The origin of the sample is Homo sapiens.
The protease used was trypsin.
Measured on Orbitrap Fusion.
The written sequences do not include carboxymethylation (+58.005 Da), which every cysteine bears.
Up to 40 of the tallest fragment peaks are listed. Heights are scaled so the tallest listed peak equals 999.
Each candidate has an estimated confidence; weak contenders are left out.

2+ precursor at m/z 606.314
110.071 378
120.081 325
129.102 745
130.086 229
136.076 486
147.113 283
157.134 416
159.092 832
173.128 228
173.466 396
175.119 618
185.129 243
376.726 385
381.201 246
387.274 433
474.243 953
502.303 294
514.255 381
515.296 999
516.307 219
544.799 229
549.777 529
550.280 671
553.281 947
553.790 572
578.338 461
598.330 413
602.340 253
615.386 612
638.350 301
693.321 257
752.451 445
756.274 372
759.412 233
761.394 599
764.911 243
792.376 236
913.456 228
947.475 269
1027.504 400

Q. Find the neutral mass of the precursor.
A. The value is 1210.613 Da, the product of (m/z − 1.00728) and 2.

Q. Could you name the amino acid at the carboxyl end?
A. R = arginine.

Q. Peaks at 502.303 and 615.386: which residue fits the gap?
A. With a residue mass of 113.084, leucine or isoleucine (L/I) matches the gap of 113.083.

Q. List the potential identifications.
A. LANCHLDLVR
Match probability: 0.99

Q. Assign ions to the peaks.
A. [(110.071, "imm H"), (157.134, "a2"), (175.119, "y1"), (185.129, "b2"), (376.726, "y6++"), (387.274, "y3"), (502.303, "y4"), (514.255, "y8++"), (549.777, "y9++"), (550.280, "y9++ isotope"), (615.386, "y5"), (752.451, "y6"), (913.456, "y7"), (1027.504, "y8")]

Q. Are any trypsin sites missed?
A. None.

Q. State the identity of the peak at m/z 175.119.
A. Peak m/z 175.119 -> y1: the last residue (R), charge 1+.

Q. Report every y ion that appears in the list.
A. y1, y3, y4, y5, y6, y7, y8 and y9.

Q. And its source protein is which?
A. F-BAR domain only protein 2 (FCHO2, Q0JRZ9), residues 83 to 92.